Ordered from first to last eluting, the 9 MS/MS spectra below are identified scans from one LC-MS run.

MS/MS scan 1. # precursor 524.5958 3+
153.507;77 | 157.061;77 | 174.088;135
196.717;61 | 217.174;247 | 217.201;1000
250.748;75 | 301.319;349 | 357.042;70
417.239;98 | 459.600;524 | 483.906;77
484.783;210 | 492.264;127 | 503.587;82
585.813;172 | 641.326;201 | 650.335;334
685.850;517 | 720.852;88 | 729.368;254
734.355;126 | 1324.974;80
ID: NSAESDGMRRAHIK
Probability: 90%
Other possibilities: none close
Assignments:
153.507;77 (none) | 157.061;77 (none) | 174.088;135 (a(2))
196.717;61 (none) | 217.174;247 (none) | 217.201;1000 (none)
250.748;75 (none) | 301.319;349 (none) | 357.042;70 (none)
417.239;98 (none) | 459.600;524 (none) | 483.906;77 (none)
484.783;210 (y(8)²⁺) | 492.264;127 (none) | 503.587;82 (none)
585.813;172 (y(10)²⁺) | 641.326;201 (y(11)-H2O²⁺) | 650.335;334 (y(11)²⁺)
685.850;517 (y(12)²⁺) | 720.852;88 (y(13)-NH3²⁺) | 729.368;254 (y(13)²⁺)
734.355;126 (none) | 1324.974;80 (none)

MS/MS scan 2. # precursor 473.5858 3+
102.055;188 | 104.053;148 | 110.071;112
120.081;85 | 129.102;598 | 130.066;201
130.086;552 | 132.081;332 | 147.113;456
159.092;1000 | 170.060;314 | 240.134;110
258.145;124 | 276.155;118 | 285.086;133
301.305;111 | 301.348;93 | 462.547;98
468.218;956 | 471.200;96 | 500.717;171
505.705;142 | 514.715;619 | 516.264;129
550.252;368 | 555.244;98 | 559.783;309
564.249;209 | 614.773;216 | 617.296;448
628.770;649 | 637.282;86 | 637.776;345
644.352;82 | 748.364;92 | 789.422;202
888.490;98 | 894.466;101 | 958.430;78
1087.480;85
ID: MSAQLVAAESRQK
Probability: 90%
Other possibilities: none close
Assignments:
102.055;188 (imm. E) | 104.053;148 (imm. M) | 110.071;112 (none)
120.081;85 (none) | 129.102;598 (y(1)-H2O) | 130.066;201 (none)
130.086;552 (y(1)-NH3) | 132.081;332 (none) | 147.113;456 (y(1))
159.092;1000 (none) | 170.060;314 (none) | 240.134;110 (none)
258.145;124 (y(2)-NH3) | 276.155;118 (none) | 285.086;133 (none)
301.305;111 (none) | 301.348;93 (none) | 462.547;98 (none)
468.218;956 (none) | 471.200;96 (none) | 500.717;171 (none)
505.705;142 (none) | 514.715;619 (none) | 516.264;129 (none)
550.252;368 (none) | 555.244;98 (none) | 559.783;309 (none)
564.249;209 (none) | 614.773;216 (none) | 617.296;448 (none)
628.770;649 (none) | 637.282;86 (none) | 637.776;345 (none)
644.352;82 (y(12)²⁺) | 748.364;92 (none) | 789.422;202 (y(7))
888.490;98 (y(8)) | 894.466;101 (none) | 958.430;78 (none)
1087.480;85 (none)

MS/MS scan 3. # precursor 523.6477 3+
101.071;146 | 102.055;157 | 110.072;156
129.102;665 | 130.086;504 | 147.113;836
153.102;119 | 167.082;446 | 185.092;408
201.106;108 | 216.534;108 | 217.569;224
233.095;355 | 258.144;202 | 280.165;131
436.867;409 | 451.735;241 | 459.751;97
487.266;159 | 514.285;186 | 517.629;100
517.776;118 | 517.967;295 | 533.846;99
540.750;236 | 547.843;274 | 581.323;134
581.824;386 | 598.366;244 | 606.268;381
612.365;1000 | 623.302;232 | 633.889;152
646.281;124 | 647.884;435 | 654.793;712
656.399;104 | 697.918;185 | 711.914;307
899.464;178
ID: GIRRIVAVTGAEAQK
Probability: 90%
Other possibilities: none close
Assignments:
101.071;146 (imm. Q) | 102.055;157 (imm. E) | 110.072;156 (none)
129.102;665 (y(1)-H2O) | 130.086;504 (y(1)-NH3) | 147.113;836 (y(1))
153.102;119 (b(2)-H2O) | 167.082;446 (none) | 185.092;408 (none)
201.106;108 (none) | 216.534;108 (none) | 217.569;224 (none)
233.095;355 (none) | 258.144;202 (y(2)-NH3) | 280.165;131 (none)
436.867;409 (none) | 451.735;241 (none) | 459.751;97 (none)
487.266;159 (y(10)²⁺) | 514.285;186 (none) | 517.629;100 (none)
517.776;118 (none) | 517.967;295 (prec-NH3³⁺) | 533.846;99 (none)
540.750;236 (none) | 547.843;274 (b(11)²⁺) | 581.323;134 (none)
581.824;386 (none) | 598.366;244 (none) | 606.268;381 (none)
612.365;1000 (b(12)²⁺) | 623.302;232 (none) | 633.889;152 (none)
646.281;124 (none) | 647.884;435 (b(13)²⁺) | 654.793;712 (none)
656.399;104 (none) | 697.918;185 (none) | 711.914;307 (b(14)²⁺)
899.464;178 (none)

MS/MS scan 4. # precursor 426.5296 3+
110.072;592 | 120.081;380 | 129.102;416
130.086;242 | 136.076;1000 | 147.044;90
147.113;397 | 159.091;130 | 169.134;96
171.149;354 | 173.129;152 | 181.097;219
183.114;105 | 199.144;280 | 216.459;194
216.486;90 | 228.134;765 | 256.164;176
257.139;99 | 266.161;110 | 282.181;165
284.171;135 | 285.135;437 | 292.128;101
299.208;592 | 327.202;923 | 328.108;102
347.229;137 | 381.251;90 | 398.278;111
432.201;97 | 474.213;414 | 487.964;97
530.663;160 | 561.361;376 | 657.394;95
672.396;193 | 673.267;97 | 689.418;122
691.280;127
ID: FHFGDSLCSHK
Probability: 99%
Other possibilities: none close
Assignments:
110.072;592 (imm. H) | 120.081;380 (imm. F) | 129.102;416 (y(1)-H2O)
130.086;242 (y(1)-NH3) | 136.076;1000 (none) | 147.044;90 (none)
147.113;397 (y(1)) | 159.091;130 (none) | 169.134;96 (none)
171.149;354 (none) | 173.129;152 (none) | 181.097;219 (none)
183.114;105 (none) | 199.144;280 (none) | 216.459;194 (none)
216.486;90 (none) | 228.134;765 (none) | 256.164;176 (none)
257.139;99 (a(2)) | 266.161;110 (y(2)-H2O) | 282.181;165 (none)
284.171;135 (y(2)) | 285.135;437 (b(2)) | 292.128;101 (none)
299.208;592 (none) | 327.202;923 (none) | 328.108;102 (int CSH)
347.229;137 (none) | 381.251;90 (none) | 398.278;111 (none)
432.201;97 (b(3)) | 474.213;414 (y(4)) | 487.964;97 (none)
530.663;160 (none) | 561.361;376 (none) | 657.394;95 (none)
672.396;193 (none) | 673.267;97 (b(6)-H2O) | 689.418;122 (none)
691.280;127 (b(6))

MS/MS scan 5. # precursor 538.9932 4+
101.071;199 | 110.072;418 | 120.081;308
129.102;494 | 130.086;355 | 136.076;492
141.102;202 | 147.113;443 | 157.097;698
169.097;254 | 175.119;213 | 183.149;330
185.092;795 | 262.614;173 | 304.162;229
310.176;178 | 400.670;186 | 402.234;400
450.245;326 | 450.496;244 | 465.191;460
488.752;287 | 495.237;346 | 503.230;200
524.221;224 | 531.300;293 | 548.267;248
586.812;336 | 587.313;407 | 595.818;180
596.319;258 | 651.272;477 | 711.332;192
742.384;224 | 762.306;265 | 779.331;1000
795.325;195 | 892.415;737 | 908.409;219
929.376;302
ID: RHDDFEEVAQNTYTNADK
Probability: 90%
Other possibilities: none close
Assignments:
101.071;199 (imm. Q) | 110.072;418 (imm. H) | 120.081;308 (imm. F)
129.102;494 (y(1)-H2O) | 130.086;355 (y(1)-NH3) | 136.076;492 (imm. Y)
141.102;202 (none) | 147.113;443 (y(1)) | 157.097;698 (none)
169.097;254 (none) | 175.119;213 (none) | 183.149;330 (none)
185.092;795 (none) | 262.614;173 (b(4)²⁺) | 304.162;229 (none)
310.176;178 (none) | 400.670;186 (b(6)²⁺) | 402.234;400 (none)
450.245;326 (none) | 450.496;244 (none) | 465.191;460 (b(7)²⁺)
488.752;287 (none) | 495.237;346 (none) | 503.230;200 (none)
524.221;224 (b(4)) | 531.300;293 (none) | 548.267;248 (y(5))
586.812;336 (none) | 587.313;407 (none) | 595.818;180 (none)
596.319;258 (none) | 651.272;477 (none) | 711.332;192 (y(6))
742.384;224 (none) | 762.306;265 (none) | 779.331;1000 (none)
795.325;195 (none) | 892.415;737 (none) | 908.409;219 (y(8)-H2O)
929.376;302 (b(7))

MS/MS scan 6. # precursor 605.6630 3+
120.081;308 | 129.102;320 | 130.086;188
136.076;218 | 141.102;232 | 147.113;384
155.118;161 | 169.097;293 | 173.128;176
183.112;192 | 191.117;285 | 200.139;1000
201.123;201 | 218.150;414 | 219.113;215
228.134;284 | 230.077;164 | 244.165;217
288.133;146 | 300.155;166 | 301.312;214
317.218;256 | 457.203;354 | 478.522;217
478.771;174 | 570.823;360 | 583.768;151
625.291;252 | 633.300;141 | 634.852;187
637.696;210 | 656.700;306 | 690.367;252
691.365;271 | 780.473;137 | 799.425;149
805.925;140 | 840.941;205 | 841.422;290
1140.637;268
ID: AFSIQGAPSDSGPLRIAK
Probability: 90%
Other possibilities: none close
Assignments:
120.081;308 (imm. F) | 129.102;320 (y(1)-H2O) | 130.086;188 (y(1)-NH3)
136.076;218 (none) | 141.102;232 (none) | 147.113;384 (y(1))
155.118;161 (none) | 169.097;293 (none) | 173.128;176 (none)
183.112;192 (none) | 191.117;285 (a(2)) | 200.139;1000 (y(2)-H2O)
201.123;201 (y(2)-NH3) | 218.150;414 (y(2)) | 219.113;215 (b(2))
228.134;284 (none) | 230.077;164 (none) | 244.165;217 (none)
288.133;146 (b(3)-H2O) | 300.155;166 (none) | 301.312;214 (none)
317.218;256 (none) | 457.203;354 (none) | 478.522;217 (none)
478.771;174 (none) | 570.823;360 (y(11)²⁺) | 583.768;151 (none)
625.291;252 (none) | 633.300;141 (none) | 634.852;187 (y(13)²⁺)
637.696;210 (none) | 656.700;306 (none) | 690.367;252 (y(14)-NH3²⁺)
691.365;271 (none) | 780.473;137 (none) | 799.425;149 (b(16)²⁺)
805.925;140 (none) | 840.941;205 (none) | 841.422;290 (b(9)-H2O)
1140.637;268 (y(11))
Probably co-isolated: NIDNPAIADIYTEHAHQVVVAK, 4+, precursor 605.32. Ions: b(2) 228.134, y(3) 317.218, b(4) 457.203, b(6) 625.291, y(7) 780.473

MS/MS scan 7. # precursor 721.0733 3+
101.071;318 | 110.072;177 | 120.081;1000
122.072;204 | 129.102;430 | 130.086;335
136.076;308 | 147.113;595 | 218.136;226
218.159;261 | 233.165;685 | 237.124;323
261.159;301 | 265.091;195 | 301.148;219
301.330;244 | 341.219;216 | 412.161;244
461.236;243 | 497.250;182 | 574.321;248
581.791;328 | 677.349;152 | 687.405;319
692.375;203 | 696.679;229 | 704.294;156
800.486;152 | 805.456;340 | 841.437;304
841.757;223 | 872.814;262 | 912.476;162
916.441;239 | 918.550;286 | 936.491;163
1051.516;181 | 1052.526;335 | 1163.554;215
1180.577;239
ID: STSRIFLLTNNNLLLADQK
Probability: 90%
Other possibilities: none close
Assignments:
101.071;318 (imm. Q) | 110.072;177 (none) | 120.081;1000 (imm. F)
122.072;204 (none) | 129.102;430 (y(1)-H2O) | 130.086;335 (y(1)-NH3)
136.076;308 (none) | 147.113;595 (y(1)) | 218.136;226 (none)
218.159;261 (none) | 233.165;685 (none) | 237.124;323 (none)
261.159;301 (none) | 265.091;195 (none) | 301.148;219 (none)
301.330;244 (none) | 341.219;216 (int NLL) | 412.161;244 (none)
461.236;243 (y(4)) | 497.250;182 (none) | 574.321;248 (y(5))
581.791;328 (none) | 677.349;152 (none) | 687.405;319 (y(6))
692.375;203 (b(6)) | 696.679;229 (none) | 704.294;156 (none)
800.486;152 (y(7)) | 805.456;340 (b(7)) | 841.437;304 (none)
841.757;223 (none) | 872.814;262 (none) | 912.476;162 (none)
916.441;239 (none) | 918.550;286 (b(8)) | 936.491;163 (none)
1051.516;181 (none) | 1052.526;335 (none) | 1163.554;215 (none)
1180.577;239 (none)

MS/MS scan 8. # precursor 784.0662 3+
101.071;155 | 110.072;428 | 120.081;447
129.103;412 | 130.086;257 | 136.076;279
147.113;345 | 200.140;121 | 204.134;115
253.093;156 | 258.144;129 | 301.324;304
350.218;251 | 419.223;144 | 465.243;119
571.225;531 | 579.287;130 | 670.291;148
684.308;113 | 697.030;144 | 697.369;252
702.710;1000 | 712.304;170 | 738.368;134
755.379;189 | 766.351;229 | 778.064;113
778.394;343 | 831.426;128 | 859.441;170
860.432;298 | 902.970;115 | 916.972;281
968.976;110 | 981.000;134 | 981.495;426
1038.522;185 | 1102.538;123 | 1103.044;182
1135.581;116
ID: EDLRVLMEREFPGFLENQK
Probability: 90%
Other possibilities: none close
Assignments:
101.071;155 (imm. Q) | 110.072;428 (none) | 120.081;447 (imm. F)
129.103;412 (y(1)-H2O) | 130.086;257 (y(1)-NH3) | 136.076;279 (none)
147.113;345 (y(1)) | 200.140;121 (none) | 204.134;115 (none)
253.093;156 (none) | 258.144;129 (y(2)-NH3) | 301.324;304 (none)
350.218;251 (none) | 419.223;144 (none) | 465.243;119 (none)
571.225;531 (none) | 579.287;130 (none) | 670.291;148 (none)
684.308;113 (none) | 697.030;144 (none) | 697.369;252 (none)
702.710;1000 (y(17)³⁺) | 712.304;170 (none) | 738.368;134 (y(12)-H2O²⁺)
755.379;189 (none) | 766.351;229 (none) | 778.064;113 (prec-H2O³⁺)
778.394;343 (prec-NH3³⁺) | 831.426;128 (none) | 859.441;170 (none)
860.432;298 (b(14)²⁺) | 902.970;115 (none) | 916.972;281 (b(15)²⁺)
968.976;110 (none) | 981.000;134 (none) | 981.495;426 (b(16)²⁺)
1038.522;185 (b(17)²⁺) | 1102.538;123 (b(18)²⁺) | 1103.044;182 (b(18)²⁺ isotope)
1135.581;116 (none)

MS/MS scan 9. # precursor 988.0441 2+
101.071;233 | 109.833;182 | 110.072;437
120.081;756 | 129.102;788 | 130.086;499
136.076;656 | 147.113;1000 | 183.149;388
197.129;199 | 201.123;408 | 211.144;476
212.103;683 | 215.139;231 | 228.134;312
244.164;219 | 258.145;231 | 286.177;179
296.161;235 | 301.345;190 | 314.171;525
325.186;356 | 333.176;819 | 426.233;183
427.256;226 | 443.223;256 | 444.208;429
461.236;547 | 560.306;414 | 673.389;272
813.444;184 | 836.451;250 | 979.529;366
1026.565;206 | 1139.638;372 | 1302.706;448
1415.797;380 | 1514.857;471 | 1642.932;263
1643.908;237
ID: (+42.01)-ASLLQSERVLYLVQGEK
Probability: 99%
Other possibilities: none close
Assignments:
101.071;233 (imm. Q) | 109.833;182 (none) | 110.072;437 (none)
120.081;756 (none) | 129.102;788 (y(1)-H2O) | 130.086;499 (y(1)-NH3)
136.076;656 (imm. Y) | 147.113;1000 (y(1)) | 183.149;388 (none)
197.129;199 (none) | 201.123;408 (int SL) | 211.144;476 (none)
212.103;683 (none) | 215.139;231 (none) | 228.134;312 (int VQ)
244.164;219 (none) | 258.145;231 (y(2)-H2O) | 286.177;179 (a(3))
296.161;235 (b(3)-H2O) | 301.345;190 (none) | 314.171;525 (b(3))
325.186;356 (none) | 333.176;819 (y(3)) | 426.233;183 (none)
427.256;226 (b(4)) | 443.223;256 (y(4)-H2O) | 444.208;429 (y(4)-NH3)
461.236;547 (y(4)) | 560.306;414 (y(5)) | 673.389;272 (y(6))
813.444;184 (b(14)-NH3²⁺) | 836.451;250 (y(7)) | 979.529;366 (prec-NH3²⁺)
1026.565;206 (b(9)) | 1139.638;372 (b(10)) | 1302.706;448 (b(11))
1415.797;380 (b(12)) | 1514.857;471 (b(13)) | 1642.932;263 (b(14))
1643.908;237 (y(14)-H2O)

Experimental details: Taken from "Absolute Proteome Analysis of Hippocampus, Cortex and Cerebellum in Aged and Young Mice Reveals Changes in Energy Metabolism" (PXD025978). The biological source of the sample is Mus musculus. Sample conditions: strain: C57BL/10J; extract: SDS lysate, MED FASP LysC and trypsin digest. The proteins had been digested by trypsin. Fragmentation by HCD; spectra measured on Q Exactive HF.